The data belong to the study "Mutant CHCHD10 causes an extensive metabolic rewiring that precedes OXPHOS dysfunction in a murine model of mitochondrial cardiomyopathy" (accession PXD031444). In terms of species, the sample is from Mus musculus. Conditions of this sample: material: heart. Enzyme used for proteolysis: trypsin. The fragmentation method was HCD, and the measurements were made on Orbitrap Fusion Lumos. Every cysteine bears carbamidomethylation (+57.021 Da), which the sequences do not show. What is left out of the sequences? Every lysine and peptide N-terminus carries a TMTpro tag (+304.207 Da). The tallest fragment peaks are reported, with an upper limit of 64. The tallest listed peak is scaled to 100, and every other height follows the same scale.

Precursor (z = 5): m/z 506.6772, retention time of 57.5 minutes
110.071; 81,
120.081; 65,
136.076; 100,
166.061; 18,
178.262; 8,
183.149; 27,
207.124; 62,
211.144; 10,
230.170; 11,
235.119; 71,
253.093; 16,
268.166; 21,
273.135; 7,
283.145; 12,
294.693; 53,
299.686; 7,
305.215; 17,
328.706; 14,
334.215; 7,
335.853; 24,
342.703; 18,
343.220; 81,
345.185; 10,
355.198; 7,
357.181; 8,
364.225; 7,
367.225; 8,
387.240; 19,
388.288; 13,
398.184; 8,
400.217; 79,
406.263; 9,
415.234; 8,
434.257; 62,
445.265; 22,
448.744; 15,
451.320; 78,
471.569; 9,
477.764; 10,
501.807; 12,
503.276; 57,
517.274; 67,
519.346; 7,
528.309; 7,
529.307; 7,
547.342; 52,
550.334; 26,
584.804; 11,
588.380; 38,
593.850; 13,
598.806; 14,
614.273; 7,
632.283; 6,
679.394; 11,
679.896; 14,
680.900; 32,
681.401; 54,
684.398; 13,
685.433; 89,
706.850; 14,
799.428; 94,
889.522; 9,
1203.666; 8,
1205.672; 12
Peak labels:
451.32 y(1)
588.38 y(2)
294.69 y(2)++
685.43 y(3)
343.22 y(3)++
889.52 y(5)
445.27 y(5)++
501.81 y(6)++
550.33 y(7)++
367.23 y(7)+++
593.85 y(8)++
434.26 b(1)
547.34 b(2)
684.40 b(3)
342.70 b(3)++
799.43 b(4)
400.22 b(4)++
448.74 b(5)++
517.27 b(6)++
345.19 b(6)+++
598.81 b(7)++
706.85 b(9)-H2O++
406.26 a(1)
519.35 a(2)
503.28 precursor-NH3^5
183.15 internal PI-CO
207.12 internal PH-CO
211.14 internal PI
235.12 internal PH
253.09 internal HD
268.17 internal PIG
355.20 internal SPIG
398.18 internal PHY
415.23 internal PIGF
632.28 internal PHYFS
110.07 imm. H
120.08 imm. F
136.08 imm. Y
305.22 cleaved tag
Sequences that fit:
1) ELHDPHYFSPIGFPHK | very high
Monoisotopic mass: 2528.3462 Da
Precursor mass error: +1.4 ppm
Explained intensity: 81%
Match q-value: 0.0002
Protein match: Clusterin (Clu, Q06890)
Precursor neutral mass: 2528.350 Da
Order taken from the database: G12-F13